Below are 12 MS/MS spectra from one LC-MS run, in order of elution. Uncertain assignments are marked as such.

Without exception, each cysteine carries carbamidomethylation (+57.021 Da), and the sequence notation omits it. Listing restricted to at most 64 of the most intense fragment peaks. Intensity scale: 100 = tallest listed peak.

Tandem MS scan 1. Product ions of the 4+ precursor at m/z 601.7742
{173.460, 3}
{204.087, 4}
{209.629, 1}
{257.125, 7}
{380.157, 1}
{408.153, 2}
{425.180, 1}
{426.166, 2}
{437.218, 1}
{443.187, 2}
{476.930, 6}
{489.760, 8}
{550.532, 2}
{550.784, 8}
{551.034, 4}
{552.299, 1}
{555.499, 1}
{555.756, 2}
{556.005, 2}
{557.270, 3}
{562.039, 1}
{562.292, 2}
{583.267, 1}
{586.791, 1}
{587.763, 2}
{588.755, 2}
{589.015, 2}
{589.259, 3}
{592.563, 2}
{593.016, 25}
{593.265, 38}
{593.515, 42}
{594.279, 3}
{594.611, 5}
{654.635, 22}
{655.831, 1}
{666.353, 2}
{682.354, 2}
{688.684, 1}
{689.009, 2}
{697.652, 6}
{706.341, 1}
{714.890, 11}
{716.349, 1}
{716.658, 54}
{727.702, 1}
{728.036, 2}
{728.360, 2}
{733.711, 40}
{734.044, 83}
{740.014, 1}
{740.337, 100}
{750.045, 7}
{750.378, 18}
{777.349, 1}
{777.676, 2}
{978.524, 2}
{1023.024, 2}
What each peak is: 209.629: y3(2+) | 257.125: b3 | 425.180: b5-H2O | 426.166: b5-NH3 | 437.218: y12(3+) | 443.187: b5 | 557.270: y15(3+) | 586.791: y11(2+) | 654.635: y17(3+) | 697.652: y18(3+) | 716.658: y19(3+) | 740.337: y20(3+)
Possible peptides:
1. GQAGEYECVTHNGVNSAPDSRR [90%]
Backbone bonds with an ion: 8 of 21
Neutral mass: 2403.068 Da

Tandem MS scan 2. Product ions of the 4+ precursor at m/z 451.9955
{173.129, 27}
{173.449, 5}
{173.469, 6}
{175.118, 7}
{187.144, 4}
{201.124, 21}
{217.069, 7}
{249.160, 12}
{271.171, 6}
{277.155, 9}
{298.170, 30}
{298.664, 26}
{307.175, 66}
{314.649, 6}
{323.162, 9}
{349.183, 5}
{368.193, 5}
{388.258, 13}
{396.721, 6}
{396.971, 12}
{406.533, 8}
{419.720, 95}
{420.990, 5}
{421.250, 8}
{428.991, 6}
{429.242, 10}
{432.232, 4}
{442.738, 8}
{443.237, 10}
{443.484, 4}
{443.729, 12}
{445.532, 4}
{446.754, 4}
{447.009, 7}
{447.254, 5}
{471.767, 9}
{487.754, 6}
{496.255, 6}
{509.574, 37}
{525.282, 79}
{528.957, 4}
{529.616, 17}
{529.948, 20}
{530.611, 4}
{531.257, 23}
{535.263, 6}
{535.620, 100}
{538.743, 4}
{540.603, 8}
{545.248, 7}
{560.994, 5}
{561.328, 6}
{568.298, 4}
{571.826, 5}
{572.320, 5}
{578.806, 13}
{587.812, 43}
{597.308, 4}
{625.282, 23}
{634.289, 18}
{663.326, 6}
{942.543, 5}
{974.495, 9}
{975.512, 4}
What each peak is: no assignments
Possible peptides: none found
Neutral mass: 1803.953 Da

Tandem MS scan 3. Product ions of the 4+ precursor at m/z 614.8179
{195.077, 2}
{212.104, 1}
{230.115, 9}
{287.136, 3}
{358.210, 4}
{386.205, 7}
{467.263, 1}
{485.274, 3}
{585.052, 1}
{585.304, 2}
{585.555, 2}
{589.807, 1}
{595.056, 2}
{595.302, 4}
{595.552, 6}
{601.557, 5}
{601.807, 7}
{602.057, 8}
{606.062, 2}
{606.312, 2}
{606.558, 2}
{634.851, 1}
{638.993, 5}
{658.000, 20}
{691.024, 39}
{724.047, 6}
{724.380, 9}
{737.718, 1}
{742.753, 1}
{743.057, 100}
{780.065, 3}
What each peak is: 212.104: b2-H2O | 230.115: b2 | 287.136: b3 | 358.210: a4 | 386.205: b4 | 467.263: b5-H2O | 485.274: b5 | 634.851: y11(2+) | 638.993: y17(3+) | 658.000: y18(3+) | 691.024: y19(3+) | 724.047: y20(3+) | 724.380: y20(3+) 13C | 743.057: y21(3+)
Possible peptides:
1. TQGVVGPGPHEEQRPYPQGLPGR [90%]
Backbone bonds with an ion: 6 of 22
Neutral mass: 2455.242 Da

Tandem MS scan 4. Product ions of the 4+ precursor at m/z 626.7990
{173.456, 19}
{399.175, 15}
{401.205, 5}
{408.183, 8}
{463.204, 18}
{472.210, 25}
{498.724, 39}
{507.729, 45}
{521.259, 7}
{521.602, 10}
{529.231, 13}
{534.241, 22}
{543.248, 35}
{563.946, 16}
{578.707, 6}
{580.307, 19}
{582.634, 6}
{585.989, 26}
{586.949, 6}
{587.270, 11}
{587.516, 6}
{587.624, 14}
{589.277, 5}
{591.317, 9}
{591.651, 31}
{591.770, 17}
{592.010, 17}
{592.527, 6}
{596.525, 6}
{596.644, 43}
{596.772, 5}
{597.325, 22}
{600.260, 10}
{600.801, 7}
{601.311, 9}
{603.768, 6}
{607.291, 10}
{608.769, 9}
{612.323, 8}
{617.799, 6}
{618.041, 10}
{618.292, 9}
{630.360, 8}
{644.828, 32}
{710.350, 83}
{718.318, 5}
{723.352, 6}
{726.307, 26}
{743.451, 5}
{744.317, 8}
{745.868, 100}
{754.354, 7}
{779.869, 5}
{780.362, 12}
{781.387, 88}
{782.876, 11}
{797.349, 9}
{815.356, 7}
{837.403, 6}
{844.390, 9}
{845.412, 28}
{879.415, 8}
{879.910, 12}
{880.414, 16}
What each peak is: 399.175: b7-H2O(2+) | 408.183: b7(2+) | 463.204: b8-H2O(2+) | 472.210: b8(2+) | 498.724: b9-H2O(2+) | 507.729: b9(2+) | 521.259: y15(3+) | 534.241: b10-H2O(2+) | 543.248: b10(2+) | 563.946: y16(3+) | 580.307: y11(2+) | 587.624: y17(3+) | 600.260: b11-NH3(2+) | 608.769: b11(2+) | 644.828: y12(2+) | 710.350: y13(2+) | 726.307: b6-H2O | 744.317: b6 | 745.868: y14(2+) | 781.387: y15(2+) | 797.349: b7-H2O | 815.356: b7 | 845.412: y16(2+)
Possible peptides:
1. EEREAEAQAAMEANSEGSLTRPK [90%]
Backbone bonds with an ion: 7 of 22
Neutral mass: 2503.167 Da

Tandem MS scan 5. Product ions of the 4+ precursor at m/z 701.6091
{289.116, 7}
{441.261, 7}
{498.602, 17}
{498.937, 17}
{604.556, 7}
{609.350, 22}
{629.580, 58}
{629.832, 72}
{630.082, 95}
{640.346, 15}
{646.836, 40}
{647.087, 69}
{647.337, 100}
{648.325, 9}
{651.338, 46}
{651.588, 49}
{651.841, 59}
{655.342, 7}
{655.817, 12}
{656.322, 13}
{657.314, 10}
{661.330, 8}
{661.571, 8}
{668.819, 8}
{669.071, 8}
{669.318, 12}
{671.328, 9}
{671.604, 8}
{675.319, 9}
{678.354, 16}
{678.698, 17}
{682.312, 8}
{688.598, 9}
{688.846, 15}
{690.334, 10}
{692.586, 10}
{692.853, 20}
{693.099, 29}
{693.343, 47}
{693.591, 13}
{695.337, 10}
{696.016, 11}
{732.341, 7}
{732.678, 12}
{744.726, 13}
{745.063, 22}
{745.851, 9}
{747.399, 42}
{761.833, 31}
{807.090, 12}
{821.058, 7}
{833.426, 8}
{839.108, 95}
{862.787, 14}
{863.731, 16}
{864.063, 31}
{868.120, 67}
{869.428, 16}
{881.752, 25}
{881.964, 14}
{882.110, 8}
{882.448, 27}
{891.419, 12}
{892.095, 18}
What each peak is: 289.116: b3 | 498.602: y14(3+) | 498.937: y14(3+) 13C | 629.580: y23(4+) | 629.832: y23(4+) 13C | 630.082: y23(4+) 13C2 | 640.346: y18(3+) | 651.338: y24(4+) | 651.588: y24(4+) 13C | 651.841: y24(4+) 13C2 | 655.817: b12(2+) | 656.322: b12(2+) 13C | 678.354: y19(3+) | 695.337: b13-H2O(2+) | 744.726: y21(3+) | 745.063: y21(3+) 13C | 747.399: y14(2+) | 821.058: b23(3+) | 833.426: y16(2+) | 839.108: y23(3+) | 868.120: y24(3+) | 881.964: y17(2+)
Possible peptides:
1. SNSPWQANRPTAPGTSWTPQAKPAPR [90%]
Backbone bonds with an ion: 9 of 25
Neutral mass: 2802.407 Da

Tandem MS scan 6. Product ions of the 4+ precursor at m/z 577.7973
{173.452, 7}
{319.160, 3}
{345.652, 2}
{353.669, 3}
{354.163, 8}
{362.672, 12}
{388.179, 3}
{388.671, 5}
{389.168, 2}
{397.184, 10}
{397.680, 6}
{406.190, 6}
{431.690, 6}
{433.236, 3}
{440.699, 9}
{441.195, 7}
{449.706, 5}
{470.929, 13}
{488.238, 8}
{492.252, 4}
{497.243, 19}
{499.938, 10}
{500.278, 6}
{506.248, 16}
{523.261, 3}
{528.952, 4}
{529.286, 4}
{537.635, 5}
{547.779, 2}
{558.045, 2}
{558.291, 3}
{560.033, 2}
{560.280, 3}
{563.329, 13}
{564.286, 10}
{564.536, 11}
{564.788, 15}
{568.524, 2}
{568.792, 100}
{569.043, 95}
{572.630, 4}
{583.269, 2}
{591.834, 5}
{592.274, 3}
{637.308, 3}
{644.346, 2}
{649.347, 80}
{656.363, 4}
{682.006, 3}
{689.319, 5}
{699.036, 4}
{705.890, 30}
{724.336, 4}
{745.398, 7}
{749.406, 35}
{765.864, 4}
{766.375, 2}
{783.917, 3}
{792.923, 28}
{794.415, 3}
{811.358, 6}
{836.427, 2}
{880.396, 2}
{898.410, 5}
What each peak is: no assignments
Possible peptides: no confident match
Neutral mass: 2307.160 Da

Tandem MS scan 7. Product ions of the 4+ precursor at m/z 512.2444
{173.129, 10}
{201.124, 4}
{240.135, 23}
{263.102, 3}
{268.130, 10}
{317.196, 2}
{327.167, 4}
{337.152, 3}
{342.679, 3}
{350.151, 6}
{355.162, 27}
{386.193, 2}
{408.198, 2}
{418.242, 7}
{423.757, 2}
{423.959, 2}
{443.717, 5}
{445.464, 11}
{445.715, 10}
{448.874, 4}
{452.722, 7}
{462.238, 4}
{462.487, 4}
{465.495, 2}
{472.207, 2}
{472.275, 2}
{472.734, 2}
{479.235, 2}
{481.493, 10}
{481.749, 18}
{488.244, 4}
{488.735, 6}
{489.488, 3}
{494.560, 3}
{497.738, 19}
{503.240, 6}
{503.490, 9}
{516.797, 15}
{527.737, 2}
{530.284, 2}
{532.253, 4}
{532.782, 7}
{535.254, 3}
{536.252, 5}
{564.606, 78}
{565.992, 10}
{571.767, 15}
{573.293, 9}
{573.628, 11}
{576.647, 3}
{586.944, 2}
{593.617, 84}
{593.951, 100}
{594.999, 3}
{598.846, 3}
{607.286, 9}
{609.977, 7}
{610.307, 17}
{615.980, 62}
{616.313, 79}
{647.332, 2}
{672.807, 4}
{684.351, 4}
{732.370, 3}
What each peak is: no assignments
Possible peptides: none found
Neutral mass: 2044.948 Da

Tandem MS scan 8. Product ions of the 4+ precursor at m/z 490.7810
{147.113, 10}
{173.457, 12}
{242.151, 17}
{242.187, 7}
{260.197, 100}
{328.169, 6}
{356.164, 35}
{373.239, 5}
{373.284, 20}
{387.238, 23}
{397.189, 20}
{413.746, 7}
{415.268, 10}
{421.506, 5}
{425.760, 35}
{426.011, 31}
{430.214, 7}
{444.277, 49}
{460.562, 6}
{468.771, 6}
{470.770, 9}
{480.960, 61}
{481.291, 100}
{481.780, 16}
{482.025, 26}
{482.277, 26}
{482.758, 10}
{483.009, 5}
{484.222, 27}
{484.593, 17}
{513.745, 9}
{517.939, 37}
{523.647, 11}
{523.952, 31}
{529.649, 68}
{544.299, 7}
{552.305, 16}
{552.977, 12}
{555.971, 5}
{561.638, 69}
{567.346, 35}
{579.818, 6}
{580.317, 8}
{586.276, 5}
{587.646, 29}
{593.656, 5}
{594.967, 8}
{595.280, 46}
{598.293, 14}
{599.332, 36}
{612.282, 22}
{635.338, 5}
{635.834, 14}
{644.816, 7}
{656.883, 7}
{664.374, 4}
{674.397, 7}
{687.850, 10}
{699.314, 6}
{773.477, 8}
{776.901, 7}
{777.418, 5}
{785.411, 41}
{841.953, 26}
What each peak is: no assignments
Possible peptides: no reliable match
Neutral mass: 1959.095 Da

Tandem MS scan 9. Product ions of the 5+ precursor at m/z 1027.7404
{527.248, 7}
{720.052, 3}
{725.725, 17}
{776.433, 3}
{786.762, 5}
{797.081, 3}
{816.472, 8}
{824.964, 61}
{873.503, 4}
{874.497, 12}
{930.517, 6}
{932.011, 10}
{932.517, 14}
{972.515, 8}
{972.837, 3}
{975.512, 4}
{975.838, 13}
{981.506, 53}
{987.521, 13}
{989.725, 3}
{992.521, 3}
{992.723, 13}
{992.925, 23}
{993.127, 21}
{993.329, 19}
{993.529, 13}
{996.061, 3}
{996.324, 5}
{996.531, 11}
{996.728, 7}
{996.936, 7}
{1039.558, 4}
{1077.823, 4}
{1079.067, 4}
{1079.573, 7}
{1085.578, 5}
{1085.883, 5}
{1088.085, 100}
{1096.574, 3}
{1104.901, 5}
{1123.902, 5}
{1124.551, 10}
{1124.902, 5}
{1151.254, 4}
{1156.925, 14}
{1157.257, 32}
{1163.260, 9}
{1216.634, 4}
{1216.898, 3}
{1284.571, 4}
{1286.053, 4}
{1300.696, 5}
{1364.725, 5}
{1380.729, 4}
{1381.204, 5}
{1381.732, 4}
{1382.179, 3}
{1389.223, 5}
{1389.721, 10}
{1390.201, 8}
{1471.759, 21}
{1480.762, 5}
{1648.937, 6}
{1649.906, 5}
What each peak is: no assignments
Possible peptides: none found
Neutral mass: 5133.666 Da

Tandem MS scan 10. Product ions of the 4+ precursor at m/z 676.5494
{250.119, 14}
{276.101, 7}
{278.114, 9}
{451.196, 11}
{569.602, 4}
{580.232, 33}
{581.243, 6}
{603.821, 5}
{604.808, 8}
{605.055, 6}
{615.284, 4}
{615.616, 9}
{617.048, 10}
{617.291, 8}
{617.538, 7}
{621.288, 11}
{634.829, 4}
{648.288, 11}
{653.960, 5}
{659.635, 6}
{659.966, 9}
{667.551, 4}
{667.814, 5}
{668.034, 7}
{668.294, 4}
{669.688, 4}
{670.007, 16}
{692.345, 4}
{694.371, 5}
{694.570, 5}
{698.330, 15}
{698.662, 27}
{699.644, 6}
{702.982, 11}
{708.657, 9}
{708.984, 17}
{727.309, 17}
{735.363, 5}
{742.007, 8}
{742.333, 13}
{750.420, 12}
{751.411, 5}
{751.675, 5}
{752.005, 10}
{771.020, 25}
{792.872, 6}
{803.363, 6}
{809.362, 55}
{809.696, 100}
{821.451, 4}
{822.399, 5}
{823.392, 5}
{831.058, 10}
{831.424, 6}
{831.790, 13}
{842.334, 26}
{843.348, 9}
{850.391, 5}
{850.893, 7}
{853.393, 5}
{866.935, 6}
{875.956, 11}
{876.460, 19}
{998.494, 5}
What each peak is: no assignments
Possible peptides: none found
Neutral mass: 2702.168 Da

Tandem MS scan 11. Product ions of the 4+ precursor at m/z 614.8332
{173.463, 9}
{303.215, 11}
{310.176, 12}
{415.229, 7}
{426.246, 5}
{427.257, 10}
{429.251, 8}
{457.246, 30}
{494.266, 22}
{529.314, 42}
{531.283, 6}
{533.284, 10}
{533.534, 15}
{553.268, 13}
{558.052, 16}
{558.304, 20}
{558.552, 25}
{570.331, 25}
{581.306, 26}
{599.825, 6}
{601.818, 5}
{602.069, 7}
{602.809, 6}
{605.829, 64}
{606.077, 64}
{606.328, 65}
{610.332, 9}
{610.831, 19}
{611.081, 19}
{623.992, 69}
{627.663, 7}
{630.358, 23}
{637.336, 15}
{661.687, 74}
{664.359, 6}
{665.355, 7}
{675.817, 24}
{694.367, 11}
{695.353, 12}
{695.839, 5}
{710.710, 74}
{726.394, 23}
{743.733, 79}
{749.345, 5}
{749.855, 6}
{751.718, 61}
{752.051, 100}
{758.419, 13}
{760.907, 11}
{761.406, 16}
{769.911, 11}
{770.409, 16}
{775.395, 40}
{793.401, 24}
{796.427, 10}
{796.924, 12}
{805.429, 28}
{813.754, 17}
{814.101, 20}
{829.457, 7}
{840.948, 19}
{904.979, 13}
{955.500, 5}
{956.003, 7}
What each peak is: no assignments
Possible peptides: unknown
Neutral mass: 2455.304 Da

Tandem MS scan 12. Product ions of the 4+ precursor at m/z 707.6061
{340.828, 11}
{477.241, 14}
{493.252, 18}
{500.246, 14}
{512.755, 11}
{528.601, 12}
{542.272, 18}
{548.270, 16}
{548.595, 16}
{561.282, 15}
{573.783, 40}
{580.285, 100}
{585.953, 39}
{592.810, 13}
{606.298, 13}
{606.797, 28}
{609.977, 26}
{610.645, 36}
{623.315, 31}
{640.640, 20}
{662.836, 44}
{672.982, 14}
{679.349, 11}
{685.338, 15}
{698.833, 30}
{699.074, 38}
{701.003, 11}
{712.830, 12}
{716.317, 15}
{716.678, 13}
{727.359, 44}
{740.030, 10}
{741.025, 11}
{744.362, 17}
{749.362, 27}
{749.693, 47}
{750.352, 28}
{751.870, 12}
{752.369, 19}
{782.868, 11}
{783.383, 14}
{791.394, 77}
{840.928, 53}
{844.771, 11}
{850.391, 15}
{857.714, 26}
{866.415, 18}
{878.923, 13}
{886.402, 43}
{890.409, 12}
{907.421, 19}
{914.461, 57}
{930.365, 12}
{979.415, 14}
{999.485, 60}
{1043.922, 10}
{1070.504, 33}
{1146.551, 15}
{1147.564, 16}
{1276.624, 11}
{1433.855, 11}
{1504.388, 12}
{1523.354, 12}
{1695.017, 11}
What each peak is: no assignments
Possible peptides: no reliable match
Neutral mass: 2826.395 Da

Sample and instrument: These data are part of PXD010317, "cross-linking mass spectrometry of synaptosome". Sample origin: Mus musculus. Cross-linking mass spectrometry with the MS-cleavable cross-linker DSSO was used to map protein-protein interactions and complex architecture in synaptosome and microsome fractions from mouse hippocampus and cerebellum. Each preparation was fractionated by strong cation exchange and the later, higher-charged fractions were analysed by LC-MS. Synaptosomes/microsomes isolated by sucrose-gradient centrifugation, cross-linked with 1 mM DSSO, reduced, alkylated, Lys-C/trypsin digested, SCX fractionated; C18 reversed-phase LC on Orbitrap with CID-MS2-MS3-ETD-MS2 acquisition. Experimental condition: run type: fraction series; strain: C57BL/6; material: cerebellum; extract: synaptosome fraction; treatment: DSSO cross-linking; fraction: SCX fraction 18. Protease: trypsin. Precursors were fragmented using CID; instrument: LTQ Orbitrap Elite.